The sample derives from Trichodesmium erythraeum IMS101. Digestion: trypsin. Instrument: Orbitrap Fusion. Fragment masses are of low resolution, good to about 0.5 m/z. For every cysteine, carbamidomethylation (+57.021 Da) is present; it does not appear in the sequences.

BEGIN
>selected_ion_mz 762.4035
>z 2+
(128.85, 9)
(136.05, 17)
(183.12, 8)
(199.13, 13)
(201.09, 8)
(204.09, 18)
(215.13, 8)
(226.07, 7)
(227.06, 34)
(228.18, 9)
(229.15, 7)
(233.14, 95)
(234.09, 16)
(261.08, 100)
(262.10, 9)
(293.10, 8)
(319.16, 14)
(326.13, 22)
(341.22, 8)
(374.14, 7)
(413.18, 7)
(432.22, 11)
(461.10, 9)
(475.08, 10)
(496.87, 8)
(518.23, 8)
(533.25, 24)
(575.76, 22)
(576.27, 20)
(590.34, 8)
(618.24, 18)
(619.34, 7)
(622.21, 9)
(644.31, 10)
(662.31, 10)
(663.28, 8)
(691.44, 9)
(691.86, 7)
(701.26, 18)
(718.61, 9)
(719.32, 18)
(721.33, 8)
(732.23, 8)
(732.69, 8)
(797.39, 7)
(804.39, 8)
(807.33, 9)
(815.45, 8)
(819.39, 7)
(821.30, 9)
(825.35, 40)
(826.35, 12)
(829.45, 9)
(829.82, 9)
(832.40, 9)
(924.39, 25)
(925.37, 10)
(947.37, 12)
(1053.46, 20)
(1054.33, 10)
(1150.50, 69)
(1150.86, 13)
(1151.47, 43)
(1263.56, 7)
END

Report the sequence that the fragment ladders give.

The 2+ precursor ion, m/z 762.4035, has neutral mass 1522.792 Da.

Reading the y ions from the C-terminus, with water plus a proton (19.018) as the start:
y2 204.09: +185.07 = perhaps A + N, or G + K/Q (order unknown)
y3 319.16: +115.07 = D
y4 432.22: +113.06 = L/I
y5 533.25: +101.03 = T
y6 662.31: +129.06 = E
y7 825.35: +163.04 = Y
y8 924.39: +99.04 = V
y9 1053.46: +129.07 = E
y10 1150.50: +97.04 = P
y11 1263.56: +113.06 = L/I
The whole peptide (MH+) lies 260.24 above the last y ion, matching perhaps E + M, or F + L/I, or L/I + M(+15.99), or P + Y (order unknown)

b ions read from the N-terminal end; the starting point is a proton (1.007):
b2 261.08: +260.07 = perhaps E + M, or F + L/I, or L/I + M(+15.99), or P + Y (order unknown)
b3 374.14: +113.06 = L/I

From these steps alone: [gap 260.07]LPEVYETLD[gap 185.07]. Each L may be isoleucine.

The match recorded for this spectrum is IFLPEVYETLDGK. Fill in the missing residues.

260.07 Da is IF, whose residues add up to 260.152.
185.07 Da is GK, whose residues add up to 185.116.
Whole peptide: calculated 1522.792 Da, measured 1522.792.

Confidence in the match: 99%
Peak identities: 136.05 is Y immonium, 204.09 is y2, 233.14 is a2, 261.08 is b2, 319.16 is y3, 374.14 is b3, 413.18 is y7 2+, 432.22 is y4, 533.25 is y5, 575.76 is y10 2+, 644.31 is y6-H2O, 662.31 is y6, 807.33 is y7-H2O, 825.35 is y7, 826.35 is y7 isotope, 924.39 is y8, 925.37 is y8 isotope, 1053.46 is y9, 1054.33 is y9 isotope, 1150.50 is y10, 1263.56 is y11